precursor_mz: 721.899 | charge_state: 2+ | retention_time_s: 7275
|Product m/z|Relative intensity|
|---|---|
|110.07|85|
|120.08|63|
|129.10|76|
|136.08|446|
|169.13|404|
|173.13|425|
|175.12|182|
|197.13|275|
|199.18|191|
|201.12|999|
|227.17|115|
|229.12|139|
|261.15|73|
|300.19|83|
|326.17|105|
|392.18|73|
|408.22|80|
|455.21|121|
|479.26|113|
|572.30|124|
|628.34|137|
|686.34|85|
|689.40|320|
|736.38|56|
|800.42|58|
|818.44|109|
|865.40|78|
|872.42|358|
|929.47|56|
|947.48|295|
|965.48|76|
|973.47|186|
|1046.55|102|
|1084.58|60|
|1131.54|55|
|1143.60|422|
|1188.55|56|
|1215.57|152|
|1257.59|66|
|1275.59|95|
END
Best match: SLVPVEEPIAFGGK
How sure: 0.99
Modifications: none
Molecular formula: C67H107N15O20
Calculated mass: 1441.7817 Da
Intensity explained: 64%
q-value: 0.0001
Residues whose order the peaks leave open: S1-L2, P8-I9, G12-K14
Fragment ions:
120.08: imm F
129.10: y1-H2O
169.13: internal VP-CO
173.13: a2
197.13: internal VP
201.12: b2
229.12: internal VE
261.15: y3
300.19: b3
326.17: internal PVE
408.22: y4
455.21: internal PVEE
479.26: y5
572.30: y11^2+
689.40: y7
736.38: b7-H2O
800.42: y8-H2O
818.44: y8
929.47: y9-H2O
947.48: y9
1046.55: y10
1143.60: y11

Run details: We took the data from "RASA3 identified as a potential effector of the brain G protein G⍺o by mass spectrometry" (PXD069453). Organism(s): Mus musculus. Experimental condition: material: whole brain lysate immunoprecipitate; treatment: control IgG IP; extract: gel plug in-gel tryptic digest. Protease for the digest: trypsin. Source instrument: Q Exactive Plus.